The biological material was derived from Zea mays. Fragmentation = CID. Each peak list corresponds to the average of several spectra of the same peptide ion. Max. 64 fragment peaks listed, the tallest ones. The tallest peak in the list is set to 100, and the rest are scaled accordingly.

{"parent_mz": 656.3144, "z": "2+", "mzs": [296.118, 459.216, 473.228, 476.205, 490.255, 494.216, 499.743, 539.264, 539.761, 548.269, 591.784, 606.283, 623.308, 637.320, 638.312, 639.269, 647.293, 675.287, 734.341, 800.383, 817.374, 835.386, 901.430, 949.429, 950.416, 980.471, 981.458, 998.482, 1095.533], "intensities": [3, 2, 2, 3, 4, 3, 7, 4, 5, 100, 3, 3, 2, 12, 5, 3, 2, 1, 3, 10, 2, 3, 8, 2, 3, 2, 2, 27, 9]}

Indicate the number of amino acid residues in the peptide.
11 residues long.

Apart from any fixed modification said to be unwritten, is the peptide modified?
No, nothing to report.

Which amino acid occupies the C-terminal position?
K, that is, lysine.

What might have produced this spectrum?
ESPPTYFQTNK (secure)

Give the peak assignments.
m/z 548.27: y9^2+
m/z 998.48: y8
m/z 637.32: y5
m/z 800.38: y6
m/z 1095.53: y9
m/z 901.43: y7
m/z 499.74: y8^2+
m/z 539.76: y9-17^2+
m/z 539.26: y9-18^2+
m/z 490.26: y4
m/z 734.34: internal-PPTYFQ
m/z 950.42: b8
m/z 606.28: internal-PPTYF
m/z 591.78: y10^2+
m/z 296.12: b3-18
m/z 494.22: b5-18
m/z 473.23: y4-17
m/z 981.46: y8-17
m/z 647.29: a6
m/z 459.22: internal-PPTY
m/z 980.47: y8-18
m/z 675.29: b6

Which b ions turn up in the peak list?
b6 and b8.

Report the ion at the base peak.
The peak at m/z 548.269 belongs to y9^2+, i.e. the last 9 residues (PPTYFQTNK), charge 2+.